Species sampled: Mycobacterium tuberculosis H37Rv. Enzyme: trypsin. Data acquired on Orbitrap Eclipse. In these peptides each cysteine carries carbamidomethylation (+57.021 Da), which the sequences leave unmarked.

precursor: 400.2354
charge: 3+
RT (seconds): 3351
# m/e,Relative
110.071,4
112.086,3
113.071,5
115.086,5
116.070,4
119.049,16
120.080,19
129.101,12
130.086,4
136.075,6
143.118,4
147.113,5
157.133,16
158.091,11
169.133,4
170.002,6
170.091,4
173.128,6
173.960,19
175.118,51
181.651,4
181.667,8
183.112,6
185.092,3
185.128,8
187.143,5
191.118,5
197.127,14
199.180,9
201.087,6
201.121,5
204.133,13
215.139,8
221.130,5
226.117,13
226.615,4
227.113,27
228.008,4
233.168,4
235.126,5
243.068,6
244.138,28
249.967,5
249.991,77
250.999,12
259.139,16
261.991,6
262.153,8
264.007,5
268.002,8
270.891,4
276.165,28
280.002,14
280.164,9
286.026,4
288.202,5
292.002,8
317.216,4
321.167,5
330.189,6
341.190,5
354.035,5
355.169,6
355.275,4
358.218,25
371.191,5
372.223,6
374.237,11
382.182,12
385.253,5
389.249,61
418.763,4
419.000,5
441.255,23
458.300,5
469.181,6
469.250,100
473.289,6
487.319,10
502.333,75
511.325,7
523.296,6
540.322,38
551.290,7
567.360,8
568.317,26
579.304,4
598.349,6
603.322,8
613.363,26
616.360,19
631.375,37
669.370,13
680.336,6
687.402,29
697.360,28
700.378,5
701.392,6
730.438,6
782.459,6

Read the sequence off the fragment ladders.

The precursor ion (m/z 400.2354, charge 3+) has a neutral mass of 1197.684 Da.

y ions: C-terminus first, starting mass water plus a proton (19.018):
y1 175.118: +156.100 = R
y2 276.165: +101.047 = T
y3 389.249: +113.084 = L/I
y4 502.333: +113.084 = L/I
y5 631.375: +129.042 = E
y6 730.438: +99.063 = V
Between the last y ion and the whole peptide (MH+): 468.25 = a gap (residues unknown)

b series, reading in from the N-terminus, initial value a proton (1.007):
b2 244.138: +243.131 = a gap that fits D + K, or R + S (order open)
b3 341.190: +97.052 = P
b4 469.250: +128.060 = Q
b5 568.317: +99.067 = V
b6 697.360: +129.043 = E

That gives <gap 243.131>PQVELLTR; these steps do not settle the rest. L is written for L/I.

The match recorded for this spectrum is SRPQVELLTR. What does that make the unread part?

Gap 243.131 -> SR (243.133)
The whole peptide comes to 1197.683 Da, against 1197.684 measured.

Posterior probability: 99%
Marked peaks:
ion	m/z
Imm-R-NH3	112.086
y1-NH3	158.091
y1	175.118
internal LT-CO	187.143
internal LT-H2O	197.127
internal LT	215.139
internal PQ	226.117
b4-NH3++	226.615
b2-NH3	227.113
b4++	235.126
b2	244.138
y2-NH3	259.139
y2	276.165
b3	341.190
y3-NH3	372.223
y3	389.249
a4	441.255
b4	469.250
y4	502.333
a5	540.322
b5-NH3	551.290
b5	568.317
y5-H2O	613.363
y5	631.375
b6-NH3	680.336
b6	697.360
y6	730.438